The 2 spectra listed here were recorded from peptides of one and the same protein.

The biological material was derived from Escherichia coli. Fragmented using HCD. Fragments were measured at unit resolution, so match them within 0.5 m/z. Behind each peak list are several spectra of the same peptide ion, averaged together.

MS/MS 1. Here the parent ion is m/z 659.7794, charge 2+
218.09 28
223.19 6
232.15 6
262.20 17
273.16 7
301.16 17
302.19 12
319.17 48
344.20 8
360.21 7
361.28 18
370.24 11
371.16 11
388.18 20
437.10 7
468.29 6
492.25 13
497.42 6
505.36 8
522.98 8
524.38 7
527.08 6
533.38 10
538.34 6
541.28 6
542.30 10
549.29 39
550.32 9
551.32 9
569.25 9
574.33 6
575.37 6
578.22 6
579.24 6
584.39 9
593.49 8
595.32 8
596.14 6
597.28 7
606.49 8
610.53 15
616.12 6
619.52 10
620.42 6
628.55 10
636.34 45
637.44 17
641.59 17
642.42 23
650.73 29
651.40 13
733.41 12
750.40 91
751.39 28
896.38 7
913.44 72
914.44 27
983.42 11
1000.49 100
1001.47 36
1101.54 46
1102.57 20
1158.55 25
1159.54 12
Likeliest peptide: C[Carbamidomethyl]GTSYNSGMVSR 0.99
Annotated peaks: y2 = 262.20; y3 = 361.28; y4 = 492.25; y5 = 549.29; y6 = 636.34; y7 = 750.40; y8 = 913.44; y9 = 1000.49; y10 = 1101.54; y11 = 1158.55; b2 = 218.09; b3 = 319.17; b5 = 569.25; y3-NH3 = 344.20; y7-NH3 = 733.41; y8-NH3 = 896.38; y9-NH3 = 983.42; y10-H2O^2 = 542.30; b3-H2O = 301.16; b4-H2O = 388.18; a5 = 541.28; prec-H2O^2 = 650.73; y5+i = 550.32; y6+i = 637.44; y7+i = 751.39; y8+i = 914.44; y9+i = 1001.47; y10+i = 1102.57; y11+i = 1159.54

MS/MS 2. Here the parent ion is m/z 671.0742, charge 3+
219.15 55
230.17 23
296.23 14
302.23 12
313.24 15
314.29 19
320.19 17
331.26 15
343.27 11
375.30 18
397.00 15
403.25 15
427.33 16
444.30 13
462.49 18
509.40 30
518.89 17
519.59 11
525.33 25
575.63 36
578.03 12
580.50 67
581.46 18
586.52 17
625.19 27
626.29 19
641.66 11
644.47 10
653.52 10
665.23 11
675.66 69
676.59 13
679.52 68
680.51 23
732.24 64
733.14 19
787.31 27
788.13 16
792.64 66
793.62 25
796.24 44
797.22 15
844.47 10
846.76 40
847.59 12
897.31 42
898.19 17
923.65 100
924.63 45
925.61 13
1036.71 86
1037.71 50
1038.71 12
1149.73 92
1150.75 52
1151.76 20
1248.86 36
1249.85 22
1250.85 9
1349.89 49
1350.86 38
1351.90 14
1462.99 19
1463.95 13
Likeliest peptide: AFTTQLTVLLMLVAKL[Label:13C(6)]SR 0.99
Annotated peaks: y4 = 509.40; y5 = 580.50; y6 = 679.52; y7 = 792.64; y7^2 = 397.00; y8 = 923.65; y8^2 = 462.49; y9 = 1036.71; y9^2 = 518.89; y10 = 1149.73; y10^2 = 575.63; y11 = 1248.86; y11^2 = 625.19; y12 = 1349.89; y12^2 = 675.66; y13 = 1462.99; y13^2 = 732.24; y14^2 = 796.24; y15^2 = 846.76; y16^2 = 897.31; b2 = 219.15; b3 = 320.19; b3-H2O = 302.23; b4-H2O = 403.25; b6-H2O = 644.47; b8-H2O = 844.47; prec-H2O^3 = 665.23; y5+i = 581.46; y6+i = 680.51; y7+i = 793.62; y8+i = 924.63; y9+i = 1037.71; y10+i = 1150.75; y11+i = 1249.85; y12+i = 1350.86; y13+i = 1463.95

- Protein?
  Glutamine--fructose-6-phosphate aminotransferase [isomerizing] (glmS, P17169).

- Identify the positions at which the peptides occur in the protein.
  CGTSYNSGMVSR (301-312), AFTTQLTVLLMLVAKLSR (405-422).

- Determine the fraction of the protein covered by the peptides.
  The coverage comes to 30 of 609 residues, or 5%.